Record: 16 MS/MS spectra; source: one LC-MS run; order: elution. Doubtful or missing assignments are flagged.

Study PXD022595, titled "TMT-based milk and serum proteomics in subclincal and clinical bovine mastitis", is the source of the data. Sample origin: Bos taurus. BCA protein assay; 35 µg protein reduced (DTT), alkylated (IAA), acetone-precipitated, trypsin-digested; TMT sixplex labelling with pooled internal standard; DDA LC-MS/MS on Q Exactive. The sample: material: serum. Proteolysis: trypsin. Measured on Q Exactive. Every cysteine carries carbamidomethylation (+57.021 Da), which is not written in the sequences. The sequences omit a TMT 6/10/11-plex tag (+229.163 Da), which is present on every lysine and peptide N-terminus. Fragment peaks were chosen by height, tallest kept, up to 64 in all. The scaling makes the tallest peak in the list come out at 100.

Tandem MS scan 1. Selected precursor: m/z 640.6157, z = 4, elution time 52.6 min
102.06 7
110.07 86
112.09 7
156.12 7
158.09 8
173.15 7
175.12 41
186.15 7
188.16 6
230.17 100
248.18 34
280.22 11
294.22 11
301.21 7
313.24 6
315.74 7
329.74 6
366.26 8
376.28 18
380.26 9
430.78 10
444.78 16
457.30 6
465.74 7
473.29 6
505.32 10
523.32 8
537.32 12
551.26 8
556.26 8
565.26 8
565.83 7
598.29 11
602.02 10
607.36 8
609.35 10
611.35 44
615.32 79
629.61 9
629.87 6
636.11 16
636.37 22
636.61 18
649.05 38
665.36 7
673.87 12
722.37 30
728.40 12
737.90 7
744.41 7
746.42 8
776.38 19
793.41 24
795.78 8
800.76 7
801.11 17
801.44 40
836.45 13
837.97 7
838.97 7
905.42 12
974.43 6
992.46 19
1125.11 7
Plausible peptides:
1. KATEGQGSEQKIPGATNR 99%
Mass error: -1.9 ppm
Share of listed intensity explained: 51%
Source protein: Antithrombin-III (SERPINC1, P41361)
Protein positions: 62-79
Annotation: immonium E 102.06, immonium R-NH3 112.09, y(1)-NH3 158.09, y(1) 175.12, tag ion 230.17, b(1) 2+ 294.22, b(2) 2+ 329.74, b(3) 2+ 380.26, b(4) 2+ 444.78, b(5) 2+ 473.29, b(6) 2+ 537.32, b(7) 2+ 565.83, y(6)-NH3 598.29, y(9) 2+ 607.36, b(8) 2+ 609.35, b(11) 3+ 611.35, y(6) 615.32, p-H2O 4+ 636.11, p-NH3 4+ 636.37, p-NH3 4+ iso1 636.61, b(12) 3+ 649.05, b(9)-NH3 2+ 665.36, b(9) 2+ 673.87, y(7) 728.40, b(10) 2+ 737.90, b(17) 3+ 795.78, y(14) 2+ 836.45
Likely also present: TCVADESHAGCEK, 3+, precursor 641.31. Ions: y(1) 376.28, y(2) 505.32, y(4) 722.37, b(5) 776.38, y(5) 793.41, b(6) 905.42, b(7) 992.46

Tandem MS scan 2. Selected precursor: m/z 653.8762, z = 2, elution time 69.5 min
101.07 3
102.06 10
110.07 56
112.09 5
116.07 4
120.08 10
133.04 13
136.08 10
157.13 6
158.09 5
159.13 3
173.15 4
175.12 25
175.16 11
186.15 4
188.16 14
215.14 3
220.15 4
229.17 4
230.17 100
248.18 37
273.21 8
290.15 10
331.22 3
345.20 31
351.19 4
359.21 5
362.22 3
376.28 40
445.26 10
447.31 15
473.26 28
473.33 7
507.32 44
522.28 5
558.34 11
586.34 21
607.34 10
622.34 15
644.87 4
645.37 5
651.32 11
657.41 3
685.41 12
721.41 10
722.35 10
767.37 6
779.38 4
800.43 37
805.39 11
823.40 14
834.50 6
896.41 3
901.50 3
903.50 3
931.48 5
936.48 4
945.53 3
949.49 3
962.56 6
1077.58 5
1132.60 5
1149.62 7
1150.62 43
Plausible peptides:
1. DQLVDMK 99%
Mass error: +0.8 ppm
Share of listed intensity explained: 48%
Source protein: Fibrinogen alpha chain (FGA, P02672)
Protein positions: 164-170
Annotation: immonium Q 101.07, tag ion 230.17, b(1) 345.20, y(1) 376.28, a(2) 445.26, b(2) 473.26, y(2) 507.32, a(3) 558.34, b(3) 586.34, y(3) 622.34, p-H2O 2+ 644.87, p-NH3 2+ 645.37, a(4) 657.41, b(4) 685.41, y(4) 721.41, b(5) 800.43, y(5) 834.50, b(6) 931.48, y(6)-NH3 945.53, y(6) 962.56
Likely also present: EYEATLEECCAK, 3+, precursor 654.32. Ions: y(2) 447.31, b(2) 522.28, y(3) 607.34, b(3) 651.32, y(4) 767.37, b(5) 823.40, y(5) 896.41, b(6) 936.48

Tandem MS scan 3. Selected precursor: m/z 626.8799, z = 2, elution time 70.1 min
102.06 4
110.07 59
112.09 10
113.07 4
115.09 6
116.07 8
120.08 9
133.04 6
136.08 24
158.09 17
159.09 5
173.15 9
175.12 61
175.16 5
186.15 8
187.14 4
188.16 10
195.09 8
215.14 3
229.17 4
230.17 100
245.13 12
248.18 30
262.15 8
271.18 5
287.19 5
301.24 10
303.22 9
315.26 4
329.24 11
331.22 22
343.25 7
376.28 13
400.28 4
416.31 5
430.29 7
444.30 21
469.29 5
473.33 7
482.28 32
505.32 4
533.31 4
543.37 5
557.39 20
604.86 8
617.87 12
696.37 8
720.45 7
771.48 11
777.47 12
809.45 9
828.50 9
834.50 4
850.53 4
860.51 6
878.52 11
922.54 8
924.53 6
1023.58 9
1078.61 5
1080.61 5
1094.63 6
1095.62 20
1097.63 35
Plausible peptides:
1. VTILDGHLR 85%
2. another sequence or form 15%
Mass error: -4.0 ppm
Share of listed intensity explained: 44%
Source protein: Conglutinin (CGN1, P23805)
Protein positions: 225-233
Annotation: immonium H 110.07, immonium R-NH3 112.09, y(1)-NH3 158.09, y(1) 175.12, tag ion 230.17, y(2)-NH3 271.18, a(1) 301.24, b(1) 329.24, b(2) 430.29, y(4) 482.28, b(3) 543.37, p-H2O 2+ 617.87, b(5) 771.48, b(6) 828.50, y(8) 924.53
Likely also present: TIIYGSTIR, 2+, precursor 626.88. Ions: b(2) 444.30, y(5) 533.31, b(3) 557.39, y(6) 696.37, b(4) 720.45, b(5) 777.47, y(7) 809.45, y(8) 922.54

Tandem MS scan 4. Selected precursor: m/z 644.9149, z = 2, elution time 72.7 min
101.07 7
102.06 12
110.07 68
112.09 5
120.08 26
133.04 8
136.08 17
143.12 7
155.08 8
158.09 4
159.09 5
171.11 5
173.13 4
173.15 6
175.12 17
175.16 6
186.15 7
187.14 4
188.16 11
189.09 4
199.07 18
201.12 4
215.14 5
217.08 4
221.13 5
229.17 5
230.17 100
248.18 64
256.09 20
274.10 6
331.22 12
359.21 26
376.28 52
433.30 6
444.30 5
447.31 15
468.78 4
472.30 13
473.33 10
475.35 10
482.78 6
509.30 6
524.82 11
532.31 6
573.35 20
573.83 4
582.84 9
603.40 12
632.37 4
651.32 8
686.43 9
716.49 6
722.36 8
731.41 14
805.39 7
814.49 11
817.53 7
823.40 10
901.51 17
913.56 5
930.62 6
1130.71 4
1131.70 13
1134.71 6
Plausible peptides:
1. ELTIQVK 99%
Mass error: -1.2 ppm
Share of listed intensity explained: 38%
Source protein: Complement C3 (LOC528040, E1B805)
Protein positions: 418-424
Annotation: immonium Q 101.07, immonium E 102.06, tag ion 230.17, a(1) 331.22, b(1) 359.21, y(1) 376.28, a(2) 444.30, b(2) 472.30, y(2) 475.35, b(3) 573.35, y(3) 603.40, b(4) 686.43, y(4) 716.49, b(5) 814.49, y(5) 817.53, b(6) 913.56, y(6) 930.62

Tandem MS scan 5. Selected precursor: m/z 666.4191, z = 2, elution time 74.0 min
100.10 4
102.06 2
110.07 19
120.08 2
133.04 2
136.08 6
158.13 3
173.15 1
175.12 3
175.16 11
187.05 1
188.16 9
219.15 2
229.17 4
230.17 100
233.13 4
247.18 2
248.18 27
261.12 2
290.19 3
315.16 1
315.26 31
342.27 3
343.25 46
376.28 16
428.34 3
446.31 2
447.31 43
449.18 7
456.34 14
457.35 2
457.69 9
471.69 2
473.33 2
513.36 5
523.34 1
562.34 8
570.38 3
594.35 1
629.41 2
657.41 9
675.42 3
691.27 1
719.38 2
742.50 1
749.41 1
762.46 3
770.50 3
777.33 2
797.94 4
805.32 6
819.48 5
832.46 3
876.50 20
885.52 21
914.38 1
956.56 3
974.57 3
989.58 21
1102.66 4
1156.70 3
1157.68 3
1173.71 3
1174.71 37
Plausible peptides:
1. IIGGSLDAK 99%
Mass error: +0.8 ppm
Share of listed intensity explained: 64%
Annotation: tag ion 230.17, int IGGS 315.16, a(1) 315.26, b(1) 343.25, y(1) 376.28, a(2) 428.34, y(2) 447.31, b(2) 456.34, b(3) 513.36, y(3) 562.34, b(4) 570.38, a(5) 629.41, b(5) 657.41, y(4) 675.42, a(6) 742.50, y(5) 762.46, b(6) 770.50, y(6) 819.48, y(7) 876.50, b(7) 885.52, b(8) 956.56, y(8) 989.58

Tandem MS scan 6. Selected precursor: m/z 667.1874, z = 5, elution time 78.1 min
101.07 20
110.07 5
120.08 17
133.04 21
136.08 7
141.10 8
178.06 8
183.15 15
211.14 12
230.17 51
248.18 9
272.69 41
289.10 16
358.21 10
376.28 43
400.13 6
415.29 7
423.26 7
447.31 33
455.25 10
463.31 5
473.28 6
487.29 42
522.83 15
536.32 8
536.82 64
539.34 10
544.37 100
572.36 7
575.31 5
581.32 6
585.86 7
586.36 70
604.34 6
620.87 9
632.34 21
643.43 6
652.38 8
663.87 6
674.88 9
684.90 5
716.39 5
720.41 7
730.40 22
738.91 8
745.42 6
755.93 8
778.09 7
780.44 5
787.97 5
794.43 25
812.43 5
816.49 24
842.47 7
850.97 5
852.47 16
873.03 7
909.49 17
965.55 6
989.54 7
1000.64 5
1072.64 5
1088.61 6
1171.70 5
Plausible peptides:
1. KEEQVVCQQLGCGKPIFVPAK 99%
Mass error: +1.2 ppm
Share of listed intensity explained: 73%
Source protein: CD5 molecule like (CD5L, A6QNW7)
Protein positions: 375-395
Annotation: immonium Q 101.07, immonium F 120.08, immonium C(cam) 133.04, int PI-CO 183.15, int PI 211.14, tag ion 230.17, y(3) 2+ 272.69, int CQ 289.10, int PIF 358.21, y(1) 376.28, int GK 415.29, b(3) 2+ 423.26, y(2) 447.31, b(4) 2+ 487.29, b(5) 2+ 536.82, y(3) 544.37, int CGK 575.31, b(6) 2+ 586.36, int GCGK 632.34, y(4) 643.43, b(8) 2+ 730.40, b(14) 3+ 778.09, y(10) 2+ 787.97, b(9) 2+ 794.43, y(11) 2+ 816.49, b(10) 2+ 850.97, y(12) 2+ 873.03, y(7) 1000.64, b(5) 1072.64, b(6) 1171.70

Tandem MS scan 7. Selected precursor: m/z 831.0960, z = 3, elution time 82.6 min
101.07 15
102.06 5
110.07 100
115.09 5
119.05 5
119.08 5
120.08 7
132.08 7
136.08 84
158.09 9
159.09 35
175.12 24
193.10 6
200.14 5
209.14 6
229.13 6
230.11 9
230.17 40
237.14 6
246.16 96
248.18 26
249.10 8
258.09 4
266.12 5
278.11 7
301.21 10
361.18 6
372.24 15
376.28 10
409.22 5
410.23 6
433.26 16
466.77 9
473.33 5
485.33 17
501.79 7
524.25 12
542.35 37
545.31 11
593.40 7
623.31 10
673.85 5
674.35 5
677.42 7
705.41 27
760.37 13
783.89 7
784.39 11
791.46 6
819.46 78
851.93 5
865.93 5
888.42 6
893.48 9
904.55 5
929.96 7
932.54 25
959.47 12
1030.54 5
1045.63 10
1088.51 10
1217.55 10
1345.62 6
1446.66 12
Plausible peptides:
1. AALGYNILTQEEAQHVYDAR 99%
Mass error: -1.8 ppm
Share of listed intensity explained: 75%
Source protein: Complement component 8, alpha polypeptide (C8A, Q2KIH5)
Protein positions: 155-174
Annotation: immonium Q 101.07, immonium E 102.06, immonium H 110.07, immonium Y 136.08, y(1)-NH3 158.09, y(1) 175.12, int HV-CO 209.14, y(2)-NH3 229.13, int TQ 230.11, tag ion 230.17, int HV 237.14, y(2) 246.16, int QH 266.12, int YN 278.11, b(1) 301.21, y(3) 361.18, b(2) 372.24, b(3) 485.33, y(4) 524.25, b(4) 542.35, y(5) 623.31, a(5) 677.42, b(5) 705.41, y(6) 760.37, a(6) 791.46, b(6) 819.46, y(7) 888.42, a(7) 904.55, b(7) 932.54, y(8) 959.47, b(8) 1045.63, y(9) 1088.51, y(10) 1217.55, y(11) 1345.62, y(12) 1446.66

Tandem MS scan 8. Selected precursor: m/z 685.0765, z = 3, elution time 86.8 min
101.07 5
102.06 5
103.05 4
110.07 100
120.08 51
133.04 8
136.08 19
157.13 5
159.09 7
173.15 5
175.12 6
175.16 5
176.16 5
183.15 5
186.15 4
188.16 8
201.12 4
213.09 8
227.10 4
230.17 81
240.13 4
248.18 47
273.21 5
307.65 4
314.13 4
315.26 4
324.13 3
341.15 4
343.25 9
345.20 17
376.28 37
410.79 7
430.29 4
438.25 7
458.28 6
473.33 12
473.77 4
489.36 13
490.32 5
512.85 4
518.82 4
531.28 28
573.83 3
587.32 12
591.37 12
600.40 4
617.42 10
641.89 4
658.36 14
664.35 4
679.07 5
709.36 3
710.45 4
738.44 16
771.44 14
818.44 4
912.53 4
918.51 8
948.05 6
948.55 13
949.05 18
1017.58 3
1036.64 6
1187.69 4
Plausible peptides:
1. DIEALFVSESKK 99%
Mass error: +0.1 ppm
Share of listed intensity explained: 37%
Source protein: Complement factor B (CFB, P81187)
Protein positions: 627-638
Annotation: immonium E 102.06, immonium F 120.08, tag ion 230.17, b(1) 345.20, y(1) 376.28, y(3) 2+ 410.79, a(2) 430.29, b(2) 458.28, y(5) 2+ 518.82, b(3) 587.32, y(7) 2+ 641.89, b(4) 658.36, p-H2O 3+ 679.07, b(5) 771.44, b(6) 918.51, b(7) 1017.58, y(5) 1036.64

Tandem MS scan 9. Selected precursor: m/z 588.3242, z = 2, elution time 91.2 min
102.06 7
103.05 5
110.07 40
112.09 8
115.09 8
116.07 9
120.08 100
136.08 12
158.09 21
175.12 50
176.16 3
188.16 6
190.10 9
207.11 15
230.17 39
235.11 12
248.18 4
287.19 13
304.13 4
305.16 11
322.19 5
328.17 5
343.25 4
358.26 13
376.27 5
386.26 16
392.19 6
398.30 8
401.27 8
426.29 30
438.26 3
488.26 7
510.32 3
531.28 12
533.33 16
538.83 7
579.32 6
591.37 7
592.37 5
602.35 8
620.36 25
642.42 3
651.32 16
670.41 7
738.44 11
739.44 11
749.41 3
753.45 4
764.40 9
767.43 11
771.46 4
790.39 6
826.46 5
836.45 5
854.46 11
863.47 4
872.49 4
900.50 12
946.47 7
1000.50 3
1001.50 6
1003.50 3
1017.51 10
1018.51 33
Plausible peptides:
1. GVFSFSFR 99%
Mass error: +0.1 ppm
Share of listed intensity explained: 55%
Source protein: Pregnancy zone protein (LOC506828, F1MJK3)
Protein positions: 518-525
Annotation: immonium R-NH3 112.09, immonium F 120.08, y(1)-NH3 158.09, y(1) 175.12, int FS-CO 207.11, tag ion 230.17, int FS 235.11, b(1) 287.19, y(2)-NH3 305.16, y(2) 322.19, a(2) 358.26, b(2) 386.26, y(3)-NH3 392.19, b(3) 533.33, p-H2O 2+ 579.32, a(4) 592.37, b(4)-H2O 602.35, b(4) 620.36, a(5) 739.44, b(5)-H2O 749.41, b(5) 767.43, y(6) 790.39, a(6) 826.46, b(6)-H2O 836.45, b(6) 854.46

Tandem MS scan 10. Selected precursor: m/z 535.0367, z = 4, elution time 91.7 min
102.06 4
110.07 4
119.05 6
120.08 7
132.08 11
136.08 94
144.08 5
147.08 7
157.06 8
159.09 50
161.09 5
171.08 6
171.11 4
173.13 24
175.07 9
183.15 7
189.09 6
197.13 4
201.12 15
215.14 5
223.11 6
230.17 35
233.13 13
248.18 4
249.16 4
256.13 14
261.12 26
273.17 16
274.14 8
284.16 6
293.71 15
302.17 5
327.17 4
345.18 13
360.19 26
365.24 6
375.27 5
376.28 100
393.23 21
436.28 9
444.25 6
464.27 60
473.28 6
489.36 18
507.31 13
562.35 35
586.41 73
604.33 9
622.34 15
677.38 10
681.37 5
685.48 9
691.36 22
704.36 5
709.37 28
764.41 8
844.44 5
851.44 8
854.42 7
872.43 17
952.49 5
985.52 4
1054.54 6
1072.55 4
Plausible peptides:
1. YAASSYLSLTSSDWK 99%
Mass error: +1.5 ppm
Share of listed intensity explained: 70%
Annotation: immonium Y 136.08, int SS-CO 147.08, int SS-H2O 157.06, immonium W 159.09, int TS-CO 161.09, int TS-H2O 171.08, int LS-CO 173.13, int SS 175.07, int TS 189.09, int LT-H2O 197.13, int LS 201.12, int LT 215.14, tag ion 230.17, y(2)-NH3 2+ 273.17, int SLT-H2O 284.16, int SLT 302.17, a(1) 365.24, y(1) 376.28, b(1) 393.23, a(2) 436.28, b(2) 464.27, a(3) 507.31, y(2) 562.35, b(4)-H2O 604.33, b(4) 622.34, y(3) 677.38, a(5) 681.37, b(5)-H2O 691.36, b(5) 709.37, y(4) 764.41, a(6) 844.44, y(5) 851.44, b(6)-H2O 854.42, b(6) 872.43, y(6) 952.49, b(7) 985.52, b(8)-H2O 1054.54, b(8) 1072.55

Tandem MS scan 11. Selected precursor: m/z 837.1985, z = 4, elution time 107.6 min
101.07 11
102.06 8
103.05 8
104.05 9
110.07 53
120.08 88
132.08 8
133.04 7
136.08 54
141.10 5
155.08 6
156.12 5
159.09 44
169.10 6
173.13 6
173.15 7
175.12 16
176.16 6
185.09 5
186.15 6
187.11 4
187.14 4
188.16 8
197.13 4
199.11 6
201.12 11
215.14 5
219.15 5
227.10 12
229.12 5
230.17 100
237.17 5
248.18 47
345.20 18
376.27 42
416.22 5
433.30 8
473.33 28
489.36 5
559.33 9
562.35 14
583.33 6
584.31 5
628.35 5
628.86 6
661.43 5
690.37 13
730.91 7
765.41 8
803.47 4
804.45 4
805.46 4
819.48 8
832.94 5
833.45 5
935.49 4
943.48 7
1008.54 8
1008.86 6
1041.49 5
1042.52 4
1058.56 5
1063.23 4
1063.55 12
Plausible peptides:
1. DWMTESFSSLKDYWSSFKGK 60%
2. another sequence or form 40%
Annotation: immonium E 102.06, immonium M 104.05, immonium F 120.08, immonium Y 136.08, immonium W 159.09, tag ion 230.17, b(1) 345.20, y(1) 376.27, y(2) 433.30, int FKG 562.35, y(8) 2+ 730.91, p-NH3 4+ 832.94, b(12) 2+ 943.48

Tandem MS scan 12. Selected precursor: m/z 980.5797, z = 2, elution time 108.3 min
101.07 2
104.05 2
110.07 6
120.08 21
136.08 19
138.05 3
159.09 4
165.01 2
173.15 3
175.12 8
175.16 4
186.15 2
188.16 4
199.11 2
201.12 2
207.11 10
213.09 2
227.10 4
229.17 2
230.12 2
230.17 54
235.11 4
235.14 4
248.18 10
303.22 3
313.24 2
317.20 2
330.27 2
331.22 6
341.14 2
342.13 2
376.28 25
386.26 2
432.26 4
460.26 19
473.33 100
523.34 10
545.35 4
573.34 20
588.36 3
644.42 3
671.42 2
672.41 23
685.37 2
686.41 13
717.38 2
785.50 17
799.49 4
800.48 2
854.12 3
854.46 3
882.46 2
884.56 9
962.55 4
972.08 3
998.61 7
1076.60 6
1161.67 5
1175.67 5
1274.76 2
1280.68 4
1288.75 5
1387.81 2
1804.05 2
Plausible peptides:
1. TELVLVNYIYFK 99%
Mass error: -2.0 ppm
Share of listed intensity explained: 57%
Annotation: immonium F 120.08, immonium Y 136.08, tag ion 230.17, a(1) 303.22, b(1) 331.22, y(1) 376.28, a(2) 432.26, b(2) 460.26, y(2) 523.34, a(3) 545.35, b(3) 573.34, a(4) 644.42, b(4) 672.41, y(3) 686.41, b(5) 785.50, y(4) 799.49, b(6) 884.56, y(5) 962.55, b(7) 998.61, y(6) 1076.60, b(8) 1161.67, y(7) 1175.67, b(9) 1274.76, y(8) 1288.75, y(9) 1387.81

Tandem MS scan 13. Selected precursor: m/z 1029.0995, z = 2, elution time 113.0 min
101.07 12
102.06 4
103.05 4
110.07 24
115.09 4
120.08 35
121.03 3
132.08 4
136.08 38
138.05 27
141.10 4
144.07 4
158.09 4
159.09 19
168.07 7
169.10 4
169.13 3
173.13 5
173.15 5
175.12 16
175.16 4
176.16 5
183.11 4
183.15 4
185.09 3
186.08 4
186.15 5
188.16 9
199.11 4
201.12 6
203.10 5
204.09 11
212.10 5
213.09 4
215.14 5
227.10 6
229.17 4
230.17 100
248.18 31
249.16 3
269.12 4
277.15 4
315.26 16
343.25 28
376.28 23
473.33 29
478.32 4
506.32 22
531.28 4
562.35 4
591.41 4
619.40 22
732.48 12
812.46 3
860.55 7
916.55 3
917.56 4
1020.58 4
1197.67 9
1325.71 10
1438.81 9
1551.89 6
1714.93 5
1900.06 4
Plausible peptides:
1. LYLIQGTQVYIFLTR 99%
Mass error: -3.9 ppm
Share of listed intensity explained: 54%
Source protein: Hemopexin (HPX, Q3SZV7)
Protein positions: 311-325
Annotation: immonium Q 101.07, immonium F 120.08, immonium Y 136.08, y(1)-NH3 158.09, y(1) 175.12, tag ion 230.17, a(1) 315.26, b(1) 343.25, a(2) 478.32, b(2) 506.32, a(3) 591.41, b(3) 619.40, b(4) 732.48, y(6) 812.46, b(5) 860.55, b(6) 917.56, p-NH3 2+ 1020.58, y(10) 1197.67, y(11) 1325.71, y(12) 1438.81, y(13) 1551.89, y(14) 1714.93

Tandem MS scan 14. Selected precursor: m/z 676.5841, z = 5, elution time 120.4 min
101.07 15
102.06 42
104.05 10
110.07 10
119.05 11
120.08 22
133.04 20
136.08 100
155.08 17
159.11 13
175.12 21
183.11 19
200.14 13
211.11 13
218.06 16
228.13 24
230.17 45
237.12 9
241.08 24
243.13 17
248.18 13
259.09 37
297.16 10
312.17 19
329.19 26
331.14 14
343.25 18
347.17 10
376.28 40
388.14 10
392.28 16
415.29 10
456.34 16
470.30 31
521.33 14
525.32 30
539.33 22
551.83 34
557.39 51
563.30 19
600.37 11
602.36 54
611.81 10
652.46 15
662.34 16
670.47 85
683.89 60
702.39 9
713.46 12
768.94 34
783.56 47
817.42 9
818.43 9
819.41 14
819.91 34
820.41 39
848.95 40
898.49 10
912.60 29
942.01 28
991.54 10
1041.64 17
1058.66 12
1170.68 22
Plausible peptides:
1. IITILEEEVQVSVCGLYTYGKPVPGR 99%
Mass error: +4.9 ppm
Share of listed intensity explained: 72%
Source protein: Alpha-2-macroglobulin (A2M, Q7SIH1)
Protein positions: 238-263
Annotation: immonium Q 101.07, immonium E 102.06, immonium C(cam) 133.04, immonium Y 136.08, int PG 155.08, y(1) 175.12, int VQ-CO 200.14, int CG 218.06, int VQ 228.13, tag ion 230.17, int EE-H2O 241.08, int LE 243.13, int EE 259.09, y(3)-NH3 312.17, y(3) 329.19, int CGL 331.14, b(1) 343.25, int EEE 388.14, int GK 415.29, b(2) 456.34, y(7) 2+ 470.30, y(5) 525.32, y(8) 2+ 551.83, b(3) 557.39, y(9) 2+ 602.36, b(4)-H2O 652.46, b(4) 670.47, y(10) 2+ 683.89, y(12) 2+ 768.94, b(5) 783.56, y(13) 2+ 848.95, y(14) 2+ 898.49, b(6) 912.60, y(15) 2+ 942.01, y(16) 2+ 991.54, b(7) 1041.64, b(8) 1170.68

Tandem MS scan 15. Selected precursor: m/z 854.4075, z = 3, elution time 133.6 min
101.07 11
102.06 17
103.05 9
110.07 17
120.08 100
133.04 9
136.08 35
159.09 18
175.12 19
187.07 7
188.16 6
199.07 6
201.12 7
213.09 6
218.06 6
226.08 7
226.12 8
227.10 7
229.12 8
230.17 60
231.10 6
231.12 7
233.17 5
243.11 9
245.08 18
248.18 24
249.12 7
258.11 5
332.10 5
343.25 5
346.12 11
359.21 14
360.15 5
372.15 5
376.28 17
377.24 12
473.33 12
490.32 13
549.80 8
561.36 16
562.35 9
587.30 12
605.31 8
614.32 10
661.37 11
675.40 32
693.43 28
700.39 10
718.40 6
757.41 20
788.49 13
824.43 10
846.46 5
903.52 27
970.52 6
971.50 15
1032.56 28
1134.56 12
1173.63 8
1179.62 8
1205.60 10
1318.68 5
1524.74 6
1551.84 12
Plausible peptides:
1. FLANLDEFTEDIFLNGCENA 90%
Mass error: +0.5 ppm
Share of listed intensity explained: 42%
Source protein: Complement component 5 (C5, A0A0F6QMJ3)
Protein positions: 1658-1677
Annotation: immonium E 102.06, immonium F 120.08, immonium C(cam) 133.04, y(2)-NH3 187.07, tag ion 230.17, int NGC 332.10, int TED 346.12, b(1) 377.24, b(2) 490.32, b(3) 561.36, b(4) 675.40, b(5) 788.49, b(6) 903.52, b(7) 1032.56, b(8) 1179.62, b(11) 1524.74

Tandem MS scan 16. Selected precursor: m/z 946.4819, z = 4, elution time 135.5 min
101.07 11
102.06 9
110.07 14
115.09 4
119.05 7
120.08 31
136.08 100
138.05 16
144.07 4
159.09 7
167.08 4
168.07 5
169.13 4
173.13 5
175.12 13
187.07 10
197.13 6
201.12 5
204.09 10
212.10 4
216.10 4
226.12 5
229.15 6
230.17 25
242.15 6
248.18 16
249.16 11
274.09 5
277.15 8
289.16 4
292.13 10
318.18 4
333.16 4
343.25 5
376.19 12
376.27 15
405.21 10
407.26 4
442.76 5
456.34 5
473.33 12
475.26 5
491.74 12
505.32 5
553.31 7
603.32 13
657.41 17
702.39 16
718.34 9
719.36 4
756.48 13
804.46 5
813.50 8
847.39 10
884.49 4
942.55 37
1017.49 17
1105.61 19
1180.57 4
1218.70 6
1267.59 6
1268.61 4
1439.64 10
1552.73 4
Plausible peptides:
1. IISNVGEYLQGFLYQIYLGDSYGLEDQVSNR 99%
Mass error: -1.5 ppm
Share of listed intensity explained: 69%
Source protein: Serum amyloid A-4 protein (SAA4, Q32L76)
Protein positions: 75-105
Annotation: immonium Q 101.07, immonium E 102.06, immonium F 120.08, immonium Y 136.08, int IS-CO 173.13, y(1) 175.12, int GE 187.07, int IS 201.12, tag ion 230.17, int LQ 242.15, int YL-CO 249.16, int YL 277.15, y(2) 289.16, int YQ 292.13, int GFL 318.18, int QGF 333.16, b(1) 343.25, y(3) 376.19, int YLQ 405.21, b(2) 456.34, y(4) 475.26, y(5) 603.32, b(4) 657.41, y(6) 718.34, b(5) 756.48, b(6) 813.50, y(7) 847.39, b(7) 942.55, y(9) 1017.49, b(8) 1105.61, y(10) 1180.57, b(9) 1218.70, y(11) 1267.59, y(13) 1439.64, y(14) 1552.73